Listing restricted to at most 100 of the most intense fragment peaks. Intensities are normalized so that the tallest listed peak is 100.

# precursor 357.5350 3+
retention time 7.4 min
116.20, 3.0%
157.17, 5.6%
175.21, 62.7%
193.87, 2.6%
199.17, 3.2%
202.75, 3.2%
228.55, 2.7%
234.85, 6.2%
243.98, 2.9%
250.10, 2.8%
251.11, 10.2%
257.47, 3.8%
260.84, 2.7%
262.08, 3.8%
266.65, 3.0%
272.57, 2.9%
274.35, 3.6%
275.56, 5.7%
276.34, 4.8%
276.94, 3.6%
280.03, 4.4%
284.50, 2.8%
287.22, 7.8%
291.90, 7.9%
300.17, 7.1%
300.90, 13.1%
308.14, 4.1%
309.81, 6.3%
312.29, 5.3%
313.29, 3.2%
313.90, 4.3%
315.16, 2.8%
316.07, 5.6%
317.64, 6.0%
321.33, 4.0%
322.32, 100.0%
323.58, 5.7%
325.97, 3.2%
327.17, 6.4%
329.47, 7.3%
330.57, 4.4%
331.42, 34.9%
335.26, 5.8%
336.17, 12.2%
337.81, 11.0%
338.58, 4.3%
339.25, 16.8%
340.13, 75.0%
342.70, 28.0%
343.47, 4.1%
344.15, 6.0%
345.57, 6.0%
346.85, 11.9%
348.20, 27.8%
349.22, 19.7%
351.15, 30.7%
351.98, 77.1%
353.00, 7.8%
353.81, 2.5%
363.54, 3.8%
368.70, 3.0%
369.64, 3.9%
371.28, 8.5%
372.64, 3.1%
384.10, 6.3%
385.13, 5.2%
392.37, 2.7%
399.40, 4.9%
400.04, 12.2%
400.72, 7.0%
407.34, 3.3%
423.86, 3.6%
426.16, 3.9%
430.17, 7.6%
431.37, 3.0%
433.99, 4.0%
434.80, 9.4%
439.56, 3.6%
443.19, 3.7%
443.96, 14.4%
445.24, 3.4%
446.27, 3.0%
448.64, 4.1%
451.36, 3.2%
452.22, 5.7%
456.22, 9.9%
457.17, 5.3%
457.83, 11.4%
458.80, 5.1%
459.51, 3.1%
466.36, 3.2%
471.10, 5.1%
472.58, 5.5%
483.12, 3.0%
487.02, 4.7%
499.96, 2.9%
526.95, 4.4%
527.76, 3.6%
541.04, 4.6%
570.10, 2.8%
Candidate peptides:
- [TMT6plex]-RDGGPSPR, probability 0.80
- another sequence or form, probability 0.20
Observed mass: 1069.583 Da
Peak assignments: 175.21 -> y1, 251.11 -> b2²⁺, 351.98 -> parent-H2O³⁺, 400.04 -> b6²⁺, 456.22 -> y4

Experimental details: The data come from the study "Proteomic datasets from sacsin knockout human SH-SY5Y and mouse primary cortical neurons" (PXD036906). The specimen is from Mus musculus. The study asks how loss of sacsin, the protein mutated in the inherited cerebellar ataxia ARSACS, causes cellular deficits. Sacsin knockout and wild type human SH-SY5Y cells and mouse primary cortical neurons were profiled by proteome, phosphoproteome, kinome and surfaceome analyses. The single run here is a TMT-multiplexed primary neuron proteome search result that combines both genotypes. Peptides were produced with trypsin as the protease. Fragmented using CID. Low-resolution MS/MS; allow 0.5 m/z on fragment masses.